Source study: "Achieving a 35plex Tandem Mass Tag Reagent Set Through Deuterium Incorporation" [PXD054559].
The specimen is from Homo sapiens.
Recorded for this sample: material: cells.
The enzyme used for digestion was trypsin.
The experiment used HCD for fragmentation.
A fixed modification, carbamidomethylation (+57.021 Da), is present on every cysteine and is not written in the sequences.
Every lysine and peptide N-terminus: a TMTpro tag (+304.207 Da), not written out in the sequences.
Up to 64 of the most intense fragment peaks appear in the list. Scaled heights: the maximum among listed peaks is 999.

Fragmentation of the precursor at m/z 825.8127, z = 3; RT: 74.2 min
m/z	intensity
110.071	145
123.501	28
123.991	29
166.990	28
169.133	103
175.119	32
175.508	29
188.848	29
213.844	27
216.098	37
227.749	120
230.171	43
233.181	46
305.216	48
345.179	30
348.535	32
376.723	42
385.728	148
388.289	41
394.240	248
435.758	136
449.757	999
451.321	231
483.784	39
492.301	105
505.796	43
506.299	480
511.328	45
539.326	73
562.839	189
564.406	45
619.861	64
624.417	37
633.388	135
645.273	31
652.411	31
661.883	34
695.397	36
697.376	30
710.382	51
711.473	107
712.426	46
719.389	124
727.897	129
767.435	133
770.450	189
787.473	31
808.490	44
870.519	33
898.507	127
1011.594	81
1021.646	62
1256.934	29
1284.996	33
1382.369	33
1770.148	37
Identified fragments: 451.321 [y_1 +K], 712.426 [y_3 +NF], 1021.646 [y_6 +PVI], 511.328 [y_6 2+], 633.388 [b_3 +NLT], 770.450 [b_4 +H], 385.728 [b_4 2+], 898.507 [b_5 +Q], 449.757 [b_5 2+], 1011.594 [b_6 +I], 506.299 [b_6 2+], 562.839 [b_7 2+ +I], 619.861 [b_8 2+ +N], 727.897 [b_10 2+ +TD], 695.397 [y_3-NH3], 808.490 [y_4-NH3], 376.723 [b_4-H2O 2+], 661.883 [b_9-NH3 2+], 719.389 [b_10-NH3 2+], 216.098 [internal NT], 110.071 [immonium H], 305.216 [tag ion]
Putative peptide: NLTHQIINTDPVINFK
Match probability: 99%
Elemental formula: C100[13C]14H185N25[15N]4O31 | Calculated monoisotopic mass: 2474.4142 Da | Precursor mass error: +0.8 ppm | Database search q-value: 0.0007 | Organism: Homo sapiens | Residues the ladder does not order: N1-T3, T9-D10, P11-I13, N14-F15